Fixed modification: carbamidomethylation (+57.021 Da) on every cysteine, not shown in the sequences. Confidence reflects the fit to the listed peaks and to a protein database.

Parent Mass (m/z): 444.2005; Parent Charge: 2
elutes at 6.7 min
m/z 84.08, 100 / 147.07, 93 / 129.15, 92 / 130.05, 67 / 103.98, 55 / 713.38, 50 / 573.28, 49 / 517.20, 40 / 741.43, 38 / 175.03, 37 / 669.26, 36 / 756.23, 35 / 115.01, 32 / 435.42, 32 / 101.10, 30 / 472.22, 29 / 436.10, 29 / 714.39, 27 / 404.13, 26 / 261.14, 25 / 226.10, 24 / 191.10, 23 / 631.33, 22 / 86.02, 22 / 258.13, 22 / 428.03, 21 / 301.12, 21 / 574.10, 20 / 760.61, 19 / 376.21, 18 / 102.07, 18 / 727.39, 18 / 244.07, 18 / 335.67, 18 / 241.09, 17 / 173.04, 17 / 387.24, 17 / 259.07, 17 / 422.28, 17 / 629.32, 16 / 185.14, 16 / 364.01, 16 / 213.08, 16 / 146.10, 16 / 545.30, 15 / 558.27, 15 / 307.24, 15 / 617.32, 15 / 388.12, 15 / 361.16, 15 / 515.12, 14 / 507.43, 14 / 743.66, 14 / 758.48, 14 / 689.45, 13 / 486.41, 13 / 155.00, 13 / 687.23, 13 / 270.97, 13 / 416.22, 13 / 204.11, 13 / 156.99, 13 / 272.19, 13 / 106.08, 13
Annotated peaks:
147.07 y1 +K
307.24 y2 +C
404.13 y3 +P
629.32 y6 +GPA
758.48 y7 +E
741.43 b7
129.15 y1-18
241.09 b2-18
435.42 p-18^2
Likeliest peptide: EEGPAPCK (prob. 95%)
Modifications: only the fixed ones
Formula: C36H58N10O14S
Precursor mass error: +1.1 ppm
Intensity explained: 21%
Bond coverage: 5 of 7
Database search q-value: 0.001
Precursor neutral mass: 886.386 Da

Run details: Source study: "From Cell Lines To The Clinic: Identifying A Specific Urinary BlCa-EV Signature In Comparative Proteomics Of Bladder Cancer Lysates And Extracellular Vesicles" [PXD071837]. Derived from Homo sapiens. Enzyme: trypsin. Instrument = Orbitrap Eclipse; fragmentation = HCD. Low-resolution MS/MS; allow 0.5 m/z on fragment masses.